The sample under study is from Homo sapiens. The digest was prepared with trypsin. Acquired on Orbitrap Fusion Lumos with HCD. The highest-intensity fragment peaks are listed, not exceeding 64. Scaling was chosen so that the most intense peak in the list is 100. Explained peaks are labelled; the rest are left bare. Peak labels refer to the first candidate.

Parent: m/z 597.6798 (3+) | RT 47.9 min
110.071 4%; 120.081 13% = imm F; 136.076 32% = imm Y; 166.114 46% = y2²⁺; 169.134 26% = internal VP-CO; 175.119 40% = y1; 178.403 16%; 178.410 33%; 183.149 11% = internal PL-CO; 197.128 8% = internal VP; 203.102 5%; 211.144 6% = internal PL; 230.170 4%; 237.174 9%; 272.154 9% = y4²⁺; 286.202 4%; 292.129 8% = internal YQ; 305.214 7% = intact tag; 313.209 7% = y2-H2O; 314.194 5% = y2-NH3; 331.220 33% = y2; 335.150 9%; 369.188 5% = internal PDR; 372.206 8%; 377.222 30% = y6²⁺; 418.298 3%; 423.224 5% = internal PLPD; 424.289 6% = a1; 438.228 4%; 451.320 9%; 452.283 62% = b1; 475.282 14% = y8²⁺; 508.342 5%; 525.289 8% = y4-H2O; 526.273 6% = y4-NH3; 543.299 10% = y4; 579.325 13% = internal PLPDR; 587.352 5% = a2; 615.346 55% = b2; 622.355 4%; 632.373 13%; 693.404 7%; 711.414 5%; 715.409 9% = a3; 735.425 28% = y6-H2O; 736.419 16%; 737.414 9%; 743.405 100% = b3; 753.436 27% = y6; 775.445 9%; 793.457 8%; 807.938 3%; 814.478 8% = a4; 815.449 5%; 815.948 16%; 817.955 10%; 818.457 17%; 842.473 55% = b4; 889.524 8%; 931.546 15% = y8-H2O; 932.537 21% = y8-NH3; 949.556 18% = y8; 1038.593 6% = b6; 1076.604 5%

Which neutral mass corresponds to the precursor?
A neutral mass of 1790.018 Da follows from (m/z − 1.00728) × 3.

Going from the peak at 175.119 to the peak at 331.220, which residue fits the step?
Observed 156.101, residue mass 156.101, matched to arginine (R).

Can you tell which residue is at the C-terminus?
That is arginine (R).

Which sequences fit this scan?
[TMTpro]-FYQVPVPLPDRR
Probability correct: 99%

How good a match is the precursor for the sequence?
The computed m/z is 597.6794; the error is therefore +0.7 ppm.

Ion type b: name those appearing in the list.
b1, b2, b3, b4 and b6.

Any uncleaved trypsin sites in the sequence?
Missed cleavage count: 1; located after R11.

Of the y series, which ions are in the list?
y1, y2, y4, y6 and y8.